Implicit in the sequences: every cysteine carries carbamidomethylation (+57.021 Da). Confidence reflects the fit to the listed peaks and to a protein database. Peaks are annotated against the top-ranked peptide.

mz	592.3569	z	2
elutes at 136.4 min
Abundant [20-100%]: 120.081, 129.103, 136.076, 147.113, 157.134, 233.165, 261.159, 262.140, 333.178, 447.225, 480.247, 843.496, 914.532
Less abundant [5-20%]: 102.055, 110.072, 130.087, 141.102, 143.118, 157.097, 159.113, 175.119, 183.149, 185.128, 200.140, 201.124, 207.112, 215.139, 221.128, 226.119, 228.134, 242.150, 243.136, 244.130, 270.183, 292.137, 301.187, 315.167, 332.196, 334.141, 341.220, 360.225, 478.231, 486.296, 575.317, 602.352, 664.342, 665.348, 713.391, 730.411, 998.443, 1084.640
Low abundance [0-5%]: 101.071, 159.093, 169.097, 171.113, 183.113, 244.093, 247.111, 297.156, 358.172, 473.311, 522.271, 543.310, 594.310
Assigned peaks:
y1: 147.113
y2: 261.159
y3: 360.225
y4: 473.311
y5: 602.352
y6: 730.411
y7: 843.496
y8: 914.532
y10: 1084.640
b2: 157.097
b3: 270.183
b4: 341.220
y1-NH3: 130.087
y2-NH3: 244.130
y6-NH3: 713.391
a2: 129.103
internal-GLA: 242.150
imm(Q): 101.071
imm(E): 102.055
Suggested sequence: VGLALQELVNK
Est. probability: 99%
Molecular formula: C53H94N14O16 | Share of listed intensity explained: 33% | Cleavages seen: 10 of 10 | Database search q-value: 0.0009 | Specificity: one end was not made by the enzyme

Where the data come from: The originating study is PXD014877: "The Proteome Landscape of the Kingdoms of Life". Experimental condition: organism: Gallus gallus; fraction: high-pH fraction 7. Protease: trypsin. MS instrument: Q Exactive | fragmentation: HCD.